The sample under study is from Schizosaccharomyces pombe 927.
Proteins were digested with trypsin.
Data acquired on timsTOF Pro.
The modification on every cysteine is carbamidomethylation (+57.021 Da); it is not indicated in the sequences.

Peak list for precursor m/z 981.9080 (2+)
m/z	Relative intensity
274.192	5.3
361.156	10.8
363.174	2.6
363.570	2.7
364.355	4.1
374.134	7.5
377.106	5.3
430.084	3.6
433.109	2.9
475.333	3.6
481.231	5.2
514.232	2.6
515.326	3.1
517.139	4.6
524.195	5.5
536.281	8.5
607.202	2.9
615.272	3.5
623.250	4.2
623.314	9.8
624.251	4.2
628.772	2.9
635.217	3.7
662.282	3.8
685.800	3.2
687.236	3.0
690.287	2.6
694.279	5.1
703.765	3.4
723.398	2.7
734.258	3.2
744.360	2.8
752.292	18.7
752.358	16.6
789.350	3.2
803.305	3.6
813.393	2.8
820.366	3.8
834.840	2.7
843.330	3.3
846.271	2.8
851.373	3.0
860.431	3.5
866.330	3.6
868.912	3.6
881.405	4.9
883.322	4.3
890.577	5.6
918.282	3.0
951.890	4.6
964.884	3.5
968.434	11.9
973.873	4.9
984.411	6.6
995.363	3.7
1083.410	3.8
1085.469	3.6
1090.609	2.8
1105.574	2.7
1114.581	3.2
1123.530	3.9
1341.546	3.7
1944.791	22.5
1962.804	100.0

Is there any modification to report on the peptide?
No, nothing to report.

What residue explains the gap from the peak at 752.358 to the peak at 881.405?
The gap is 129.047, which matches glutamate (E), residue mass 129.043.

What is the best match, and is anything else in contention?
TCVFDEENSEESDFVR
Probability: 0.99

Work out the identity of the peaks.
274.192 = y2 +VR, 536.281 = y4 +DF, 623.314 = y5 +S, 752.358 = y6 +E, 881.405 = y7 +E, 968.434 = y8 +S, 851.373 = y14 2+, 361.156 = b3 +TCV, 623.250 = b5 +FD, 752.292 = b6 +E, 995.363 = b8 +EN, 662.282 = y11-NH3 2+, 1962.804 = parent

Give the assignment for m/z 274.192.
At m/z 274.192: y2, corresponding to the last 2 residues (VR), charge 1+.